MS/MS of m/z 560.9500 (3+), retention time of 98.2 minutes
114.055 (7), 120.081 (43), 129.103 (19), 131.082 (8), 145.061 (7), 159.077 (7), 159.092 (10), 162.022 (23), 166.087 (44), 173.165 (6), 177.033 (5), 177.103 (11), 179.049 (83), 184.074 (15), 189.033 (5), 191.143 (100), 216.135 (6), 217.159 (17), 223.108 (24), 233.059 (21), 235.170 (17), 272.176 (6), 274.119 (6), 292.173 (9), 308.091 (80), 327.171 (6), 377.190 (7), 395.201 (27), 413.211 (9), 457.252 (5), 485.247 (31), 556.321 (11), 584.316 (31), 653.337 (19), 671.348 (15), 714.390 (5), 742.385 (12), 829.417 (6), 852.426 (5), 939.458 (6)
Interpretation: [Acetyl]-AGRSAVSASSKWLDGF
Probability: 0.99
Close rivals: n/a
Modified residues: acetylation on the N-terminus; Monoisotopic mass: 1679.8267 Da; Matched intensity: 35%; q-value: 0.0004; Source protein: Cytochrome b-c1 complex subunit 7 (Uqcrb, Q9D855); Organism: Mus musculus; Neutral mass: 1679.828 Da; Order not fixed by the main ion series: G2-A5, S10-D14
Peaks accounted for: 114.06 (b1) | 120.08 (F immonium) | 159.09 (W immonium) | 166.09 (y1) | 223.11 (y2) | 457.25 (a5) | 485.25 (b5) | 556.32 (a6) | 584.32 (b6) | 653.34 (b7-18) | 671.35 (b7) | 714.39 (a8) | 742.39 (b8) | 829.42 (b9) | 852.43 (y7) | 939.46 (y8)

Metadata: The sample is from Mus musculus. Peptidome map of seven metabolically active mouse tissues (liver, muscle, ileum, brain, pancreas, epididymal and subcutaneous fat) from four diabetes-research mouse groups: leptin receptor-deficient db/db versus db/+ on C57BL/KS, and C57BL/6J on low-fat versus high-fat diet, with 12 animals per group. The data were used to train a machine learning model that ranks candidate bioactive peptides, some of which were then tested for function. A protease was not used on the sample before the peptides were measured. Frag. method: HCD.